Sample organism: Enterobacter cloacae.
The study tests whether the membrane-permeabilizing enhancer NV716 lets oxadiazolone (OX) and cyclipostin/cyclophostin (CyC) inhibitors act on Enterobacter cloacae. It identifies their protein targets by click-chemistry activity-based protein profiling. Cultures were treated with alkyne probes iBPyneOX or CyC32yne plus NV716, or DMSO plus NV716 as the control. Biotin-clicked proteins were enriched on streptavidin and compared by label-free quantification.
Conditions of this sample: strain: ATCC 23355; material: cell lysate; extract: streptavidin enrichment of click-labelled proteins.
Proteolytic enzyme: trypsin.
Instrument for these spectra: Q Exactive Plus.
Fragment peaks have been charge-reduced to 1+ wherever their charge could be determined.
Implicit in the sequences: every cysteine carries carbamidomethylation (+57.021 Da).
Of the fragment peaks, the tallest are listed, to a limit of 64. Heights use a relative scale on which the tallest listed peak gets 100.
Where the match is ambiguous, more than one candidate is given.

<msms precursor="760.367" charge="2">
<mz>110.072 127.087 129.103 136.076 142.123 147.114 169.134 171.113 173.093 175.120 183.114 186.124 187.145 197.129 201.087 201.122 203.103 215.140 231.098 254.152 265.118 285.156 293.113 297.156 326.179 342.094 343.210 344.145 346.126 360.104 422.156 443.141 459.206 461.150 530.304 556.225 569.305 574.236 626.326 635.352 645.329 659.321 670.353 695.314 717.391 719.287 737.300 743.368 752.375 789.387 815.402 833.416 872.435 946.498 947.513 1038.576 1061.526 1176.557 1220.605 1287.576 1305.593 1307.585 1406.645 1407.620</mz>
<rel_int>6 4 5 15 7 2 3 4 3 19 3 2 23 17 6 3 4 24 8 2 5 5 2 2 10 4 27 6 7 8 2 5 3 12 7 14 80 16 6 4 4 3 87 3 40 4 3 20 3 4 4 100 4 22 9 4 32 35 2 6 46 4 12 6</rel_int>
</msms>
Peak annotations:
- y1, 175.120
- y3, 343.210
- y5, 569.305
- y6, 670.353
- y7, 833.416
- y8, 946.498
- y9, 1061.526
- y10, 1176.557
- y11, 1305.593
- y12, 1406.645
- b2, 215.140
- b4, 459.206
- b5, 574.236
- y3-NH3, 326.179
- y7-H2O, 815.402
- y11-H2O, 1287.576
- y12-NH3++, 695.314
- b2-H2O, 197.129
- b5-H2O, 556.225
- a2, 187.145
- int TE-CO, 203.103
- int TE, 231.098
- int YT, 265.118
- int EDD-H2O, 342.094
- int DDL, 344.145
- int TED, 346.126
- int EDD, 360.104
- int TEDD, 461.150
- imm Y, 136.076
First choice: ITEDDLYTPEPAR 99%
Modified residues: none | Elemental formula: C66H102N16O25 | Monoisotopic mass: 1518.7202 Da | Explained intensity: 77% | Bond coverage: 10 of 12 | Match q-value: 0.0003 | Protein match: SsrAB-activated protein (HWQ14_15830, A0A7H8UH89) | Residues the ladder does not order: P9-E10, P11-A12